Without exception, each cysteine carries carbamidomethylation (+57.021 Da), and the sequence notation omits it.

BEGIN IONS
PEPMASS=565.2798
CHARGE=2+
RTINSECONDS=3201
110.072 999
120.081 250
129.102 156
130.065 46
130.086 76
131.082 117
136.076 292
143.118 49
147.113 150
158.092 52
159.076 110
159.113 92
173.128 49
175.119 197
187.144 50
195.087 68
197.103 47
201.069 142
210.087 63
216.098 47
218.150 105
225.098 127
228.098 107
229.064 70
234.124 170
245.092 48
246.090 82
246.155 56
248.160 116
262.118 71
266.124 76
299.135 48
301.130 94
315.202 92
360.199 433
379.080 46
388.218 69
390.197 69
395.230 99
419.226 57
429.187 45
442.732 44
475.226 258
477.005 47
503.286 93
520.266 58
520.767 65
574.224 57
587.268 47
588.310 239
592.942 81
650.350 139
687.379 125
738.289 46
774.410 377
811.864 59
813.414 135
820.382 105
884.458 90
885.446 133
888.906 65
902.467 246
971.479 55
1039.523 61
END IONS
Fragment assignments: y1 (147.113); y2 (218.150); y4 (390.197); y5 (503.286); y6 (650.350); y7 (813.414); y8 (884.458); y8++ (442.732); y9 (971.479); b2 (159.076); y1-H2O (129.102); y1-NH3 (130.086); b3-H2O (228.098); b4-H2O (299.135); a2 (131.082); immonium F (120.081); immonium Y (136.076)
ID: ASSAYFLGDAK (99%)
Monoisotopic mass: 1128.5451 Da; Matched intensity: 26%; Protein: Probable threonine--tRNA ligase, cytoplasmic (A0A0F7SQQ8); Residues: 305-315; Organism: Phaffia rhodozyma; Order not shown by the fragments: A1-S2, G8-D9
Likely co-fragmented peptide: MNFSHGSYEYHQSVIDNAR, charge 4, m/z 564.50; its peaks: y1 (175.119); b2 (246.090); y2 (246.155); y3 (360.199); y4 (475.226); y5 (588.310); y6 (687.379); y7 (774.410); y8 (902.467); y9 (1039.523)

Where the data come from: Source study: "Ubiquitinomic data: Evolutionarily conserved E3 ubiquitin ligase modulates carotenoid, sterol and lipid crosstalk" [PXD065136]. Sample from Phaffia rhodozyma. Sample conditions: strain: CBS 6938; material: cells; time: 12 h culture; extract: K-ε-GG ubiquitin remnant peptide enrichment. Proteins were subjected to digestion with trypsin. The peptide ions were fragmented by HCD; the mass spectrometer was Q Exactive HF-X.